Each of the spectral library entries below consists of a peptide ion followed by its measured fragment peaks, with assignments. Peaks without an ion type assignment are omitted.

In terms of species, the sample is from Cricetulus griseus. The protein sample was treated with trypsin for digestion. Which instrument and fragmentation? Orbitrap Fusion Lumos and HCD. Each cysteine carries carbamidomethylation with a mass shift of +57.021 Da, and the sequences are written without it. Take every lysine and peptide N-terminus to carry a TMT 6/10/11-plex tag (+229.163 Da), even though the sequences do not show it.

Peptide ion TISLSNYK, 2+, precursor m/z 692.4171
230.171 | 100.00% [tag ion]
331.219 | 48.53% [b1]
531.335 | 38.43% [b3]
940.531 | 36.74% [y6]
740.415 | 36.65% [y4]
376.277 | 31.50% [y1]
444.302 | 25.73% [b2]
539.340 | 21.85% [y2]
845.494 | 21.65% [b6]
1053.615 | 19.77% [y7]
731.451 | 18.32% [b5]
303.223 | 17.81% [a1]
644.419 | 17.72% [b4]
653.383 | 17.43% [y3]
853.500 | 16.13% [y5]
416.307 | 12.07% [a2]
1008.558 | 10.65% [b7]
616.424 | 9.95% [a4]
683.412 | 7.50% [prec-H2O++]
980.563 | 7.46% [a7]
513.325 | 6.99% [b3-H2O]
626.409 | 6.79% [b4-H2O]
683.904 | 5.60% [prec-NH3++]
Confidence in the match: very strong

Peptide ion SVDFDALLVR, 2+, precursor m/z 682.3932
230.170 | 100.00% [tag ion]
120.081 | 37.79% [imm. F]
175.119 | 27.91% [y1]
815.472 | 12.71% [y7-H2O]
571.393 | 11.41% [y5]
864.431 | 11.38% [b6]
793.392 | 10.33% [b5]
1030.558 | 10.17% [y9-NH3]
317.202 | 9.16% [b1]
977.514 | 7.36% [b7]
Confidence in the match: very strong

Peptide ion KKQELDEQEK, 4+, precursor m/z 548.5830
477.305 | 100.00% [b6+++]
230.170 | 56.40% [tag ion]
505.319 | 52.78% [y2]
376.277 | 51.03% [y1]
715.453 | 45.02% [b6++]
401.267 | 37.06% [b4+++]
544.329 | 30.05% [prec-NH3++++]
544.578 | 27.08% [prec-NH3++++ isotope]
633.377 | 20.63% [y3]
762.420 | 20.53% [y4]
616.351 | 19.29% [y3-NH3]
520.319 | 18.90% [b7+++]
779.975 | 17.92% [b7++]
601.398 | 17.03% [b4++]
877.447 | 11.86% [y5]
487.309 | 11.49% [y2-H2O]
563.005 | 11.40% [b8+++]
544.081 | 10.91% [prec-H2O++++]
744.411 | 10.50% [y4-H2O]
Confidence in the match: very strong

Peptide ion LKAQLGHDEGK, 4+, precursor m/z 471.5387
450.308 | 100.00% [b4++]
535.361 | 98.63% [b6++]
433.297 | 57.71% [y2]
677.367 | 53.17% [y4]
230.171 | 48.34% [tag ion]
562.341 | 39.99% [y3]
506.851 | 36.28% [b5++]
386.279 | 24.18% [b3++]
376.277 | 19.65% [y1]
544.330 | 13.32% [y3-H2O]
350.761 | 11.45% [b2++]
441.272 | 11.07% [b8+++]
167.093 | 9.79% [int GH-CO]
253.093 | 9.53% [int HD]
407.717 | 7.21% [y5++]
343.255 | 7.12% [b1]
195.088 | 6.10% [int GH]
871.447 | 5.88% [y6]
659.357 | 4.41% [y4-H2O]
315.260 | 4.35% [a1]
899.608 | 4.32% [b4]
Confidence in the match: very strong

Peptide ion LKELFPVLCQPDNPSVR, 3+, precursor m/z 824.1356
415.280 | 100.00% [b3++]
545.357 | 85.16% [b5++]
572.315 | 84.81% [y5]
471.823 | 60.79% [b4++]
784.394 | 54.93% [y7]
643.418 | 42.70% [b7++]
1381.690 | 41.67% [y12]
230.170 | 37.92% [tag ion]
1072.483 | 35.57% [y9]
1185.568 | 33.08% [y10]
829.555 | 31.84% [b3]
1089.707 | 30.13% [b5]
593.883 | 28.00% [b6++]
942.639 | 25.32% [b4]
458.271 | 22.83% [y4]
1061.712 | 19.25% [a5]
175.119 | 17.19% [y1]
169.133 | 15.73% [int PV-CO]
699.960 | 14.73% [b8++]
912.452 | 14.31% [y8]
197.128 | 13.13% [int PV]
441.244 | 12.90% [y4-NH3]
914.644 | 12.34% [a4]
555.289 | 11.71% [y5-NH3]
1284.636 | 11.11% [y11]
895.429 | 9.81% [y8-NH3]
1285.828 | 9.11% [b7]
1528.757 | 7.68% [y13]
327.130 | 7.40% [int PDN]
687.341 | 7.25% [y6]
350.760 | 7.15% [b2++]
Confidence in the match: very strong